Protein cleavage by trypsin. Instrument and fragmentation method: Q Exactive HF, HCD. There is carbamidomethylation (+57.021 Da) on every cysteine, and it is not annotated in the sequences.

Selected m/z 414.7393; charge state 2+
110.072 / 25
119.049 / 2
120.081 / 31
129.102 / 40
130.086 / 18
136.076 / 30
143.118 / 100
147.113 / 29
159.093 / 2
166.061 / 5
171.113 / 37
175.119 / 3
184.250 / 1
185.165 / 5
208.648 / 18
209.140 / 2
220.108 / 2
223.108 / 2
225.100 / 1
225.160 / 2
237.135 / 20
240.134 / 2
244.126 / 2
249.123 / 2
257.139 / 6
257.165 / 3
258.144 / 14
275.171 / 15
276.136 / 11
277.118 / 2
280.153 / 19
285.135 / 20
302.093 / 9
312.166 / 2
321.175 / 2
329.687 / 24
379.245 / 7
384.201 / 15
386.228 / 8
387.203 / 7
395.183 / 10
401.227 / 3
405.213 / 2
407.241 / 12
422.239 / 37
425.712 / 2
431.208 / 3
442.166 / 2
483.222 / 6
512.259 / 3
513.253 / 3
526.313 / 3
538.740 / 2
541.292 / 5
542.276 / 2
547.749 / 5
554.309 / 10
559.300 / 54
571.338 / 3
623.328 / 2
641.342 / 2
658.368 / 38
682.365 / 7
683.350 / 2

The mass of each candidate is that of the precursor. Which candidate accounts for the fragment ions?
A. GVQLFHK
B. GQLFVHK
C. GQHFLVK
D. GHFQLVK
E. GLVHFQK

E: GLVHFQK. How many b and y ions does each candidate match? 3 for A, 3 for B, 3 for C, 3 for D and 12 for E.

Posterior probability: 99%
Ion assignments:
y1+ +K	147.113
y2+ +Q	275.171
y3+ +F	422.239
y4+ +H	559.300
y4++	280.153
y5+ +V	658.368
y5++	329.687
y6++ +L	386.228
b2+ +GL	171.113
b4+ +VH	407.241
b5+ +F	554.309
b6+ +Q	682.365
y1-H2O+	129.102
y1-NH3+	130.086
y2-NH3+	258.144
y3-NH3+	405.213
y4-NH3+	542.276
y5-NH3+	641.342
y5-NH3++	321.175
a2+	143.118
a4+	379.245
a5+	526.313
internal VH-CO	209.140
internal VH	237.135
internal HF-CO	257.139
internal FQ	276.136
internal HF	285.135
internal VHF	384.201
internal VHFQ	512.259
Imm-H	110.072
Imm-F	120.081